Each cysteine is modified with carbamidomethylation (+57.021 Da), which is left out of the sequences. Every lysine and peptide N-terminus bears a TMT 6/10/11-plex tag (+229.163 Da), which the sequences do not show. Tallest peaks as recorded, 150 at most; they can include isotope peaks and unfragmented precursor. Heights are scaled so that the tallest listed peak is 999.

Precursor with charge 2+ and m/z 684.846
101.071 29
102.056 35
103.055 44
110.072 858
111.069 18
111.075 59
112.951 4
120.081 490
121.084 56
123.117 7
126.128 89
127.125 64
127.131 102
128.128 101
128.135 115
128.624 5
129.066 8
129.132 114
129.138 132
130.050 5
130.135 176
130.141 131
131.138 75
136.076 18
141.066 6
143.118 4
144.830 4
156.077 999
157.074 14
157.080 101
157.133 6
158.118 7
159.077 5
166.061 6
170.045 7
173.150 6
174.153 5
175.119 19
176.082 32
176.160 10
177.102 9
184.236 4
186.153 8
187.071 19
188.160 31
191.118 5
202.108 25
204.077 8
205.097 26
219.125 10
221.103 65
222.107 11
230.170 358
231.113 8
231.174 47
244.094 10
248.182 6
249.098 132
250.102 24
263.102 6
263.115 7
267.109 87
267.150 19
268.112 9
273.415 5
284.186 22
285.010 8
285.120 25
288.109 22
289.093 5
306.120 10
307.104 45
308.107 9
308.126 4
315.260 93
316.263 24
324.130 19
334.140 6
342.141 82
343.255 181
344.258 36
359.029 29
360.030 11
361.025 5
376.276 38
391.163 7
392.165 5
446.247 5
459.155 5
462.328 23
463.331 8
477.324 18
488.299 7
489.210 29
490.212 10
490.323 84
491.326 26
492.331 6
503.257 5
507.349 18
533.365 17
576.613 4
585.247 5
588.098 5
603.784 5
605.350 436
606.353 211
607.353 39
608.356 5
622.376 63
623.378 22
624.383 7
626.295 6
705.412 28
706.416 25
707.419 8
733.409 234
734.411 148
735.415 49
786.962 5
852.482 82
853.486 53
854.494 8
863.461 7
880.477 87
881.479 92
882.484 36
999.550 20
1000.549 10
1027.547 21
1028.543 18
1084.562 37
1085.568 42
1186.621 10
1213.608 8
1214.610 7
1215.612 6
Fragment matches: 156.077 (y1 +H); 285.120 (y2 +E); 342.141 (y3 +G); 489.210 (y4 +F); 343.255 (b1 +L); 490.323 (b2 +F); 605.350 (b3 +D); 733.409 (b4 +Q); 880.477 (b5 +F); 1027.547 (b6 +F); 1084.562 (b7 +G); 1213.608 (b8 +E); 267.109 (y2-H2O); 324.130 (y3-H2O); 315.260 (a1); 462.328 (a2); 705.412 (a4); 852.482 (a5); 999.550 (a6); 159.077 (internal GE-CO); 177.102 (internal FG-CO); 187.071 (internal GE); 205.097 (internal FG); 244.094 (internal DQ); 263.102 (internal FD); 334.140 (internal FGE); 391.163 (internal FDQ); 101.071 (immonium Q); 102.056 (immonium E); 110.072 (immonium H); 120.081 (immonium F); 230.170 (tag ion); 126.128 (reporter); 127.125 (reporter); 127.131 (reporter); 128.128 (reporter); 128.135 (reporter); 129.132 (reporter); 129.138 (reporter); 130.135 (reporter); 130.141 (reporter); 131.138 (reporter); 111.075 (immonium H M+1); 121.084 (immonium F M+1); 157.080 (y1 M+1); 231.174 (tag ion M+1); 268.112 (y2-H2O M+1); 316.263 (a1 M+1); 344.258 (b1 M+1); 463.331 (a2 M+1); 490.212 (y4 M+1); 491.326 (b2 M+1); 492.331 (b2 M+2); 606.353 (b3 M+1); 607.353 (b3 M+2); 608.356 (b3 M+3); 706.416 (a4 M+1); 707.419 (a4 M+2); 734.411 (b4 M+1); 735.415 (b4 M+2); 853.486 (a5 M+1); 854.494 (a5 M+2); 881.479 (b5 M+1); 882.484 (b5 M+2); 1000.549 (a6 M+1); 1028.543 (b6 M+1); 1085.568 (b7 M+1); 1214.610 (b8 M+1); 1215.612 (b8 M+2)
Top candidate: LFDQFFGEH
ID confidence: very strong
Close rivals: none
Formula: C63[13C]4H90N13[15N]O17; Calculated monoisotopic mass: 1367.6713 Da; Bonds covered: 8 of 8; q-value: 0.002; Species: Mus musculus; Measured neutral mass: 1367.677 Da

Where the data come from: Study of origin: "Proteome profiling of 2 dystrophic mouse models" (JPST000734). Organism: Mus musculus. Conditions of this sample: strain: C57BL/6 background; material: tibialis anterior muscle; health: mixed: healthy and Duchenne muscular dystrophy models; time: 80 weeks of age; multiplexed genotypes: wild type, mdx, mdx52 (3 mice each); fraction: IEF fraction 35. The peptides result from digestion with trypsin. Acquisition details: instrument Q Exactive, fragmentation HCD.